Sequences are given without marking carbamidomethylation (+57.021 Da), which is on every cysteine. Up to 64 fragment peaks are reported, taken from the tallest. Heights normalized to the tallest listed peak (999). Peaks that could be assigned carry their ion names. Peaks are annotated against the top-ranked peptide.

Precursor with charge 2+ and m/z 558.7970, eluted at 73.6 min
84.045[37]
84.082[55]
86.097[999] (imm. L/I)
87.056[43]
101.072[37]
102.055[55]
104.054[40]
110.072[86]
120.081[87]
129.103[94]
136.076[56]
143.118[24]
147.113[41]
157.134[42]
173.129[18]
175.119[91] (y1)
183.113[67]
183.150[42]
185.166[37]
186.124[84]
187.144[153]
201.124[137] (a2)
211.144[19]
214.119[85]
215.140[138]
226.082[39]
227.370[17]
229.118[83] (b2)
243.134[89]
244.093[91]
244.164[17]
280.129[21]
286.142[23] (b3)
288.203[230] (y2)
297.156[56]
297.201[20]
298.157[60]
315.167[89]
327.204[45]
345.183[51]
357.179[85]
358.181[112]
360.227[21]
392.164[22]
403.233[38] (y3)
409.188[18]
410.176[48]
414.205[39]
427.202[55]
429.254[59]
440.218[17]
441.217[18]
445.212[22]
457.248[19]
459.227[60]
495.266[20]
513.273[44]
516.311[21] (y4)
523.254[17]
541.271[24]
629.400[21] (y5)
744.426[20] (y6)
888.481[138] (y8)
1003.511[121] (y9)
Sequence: IDGSDLLDIR
Confidence in the match: 99%
Molecular formula: C47H81N13O18; Precursor error: -2.5 ppm; Bonds covered: 9 of 9; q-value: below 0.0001; From protein: DNA mismatch repair protein MutL (mutL, A1B5K3); Neutral mass: 1115.579 Da; Order not fixed by the main ion series: none

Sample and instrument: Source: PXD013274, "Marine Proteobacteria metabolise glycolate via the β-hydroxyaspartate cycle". The sample material stems from Paracoccus denitrificans PD1222. The sample: strain: PD1222; material: cells; time: mid-exponential phase; extract: SDS lysate, tryptic peptides (SP3). Protein cleavage by trypsin. Recorded on Q Exactive.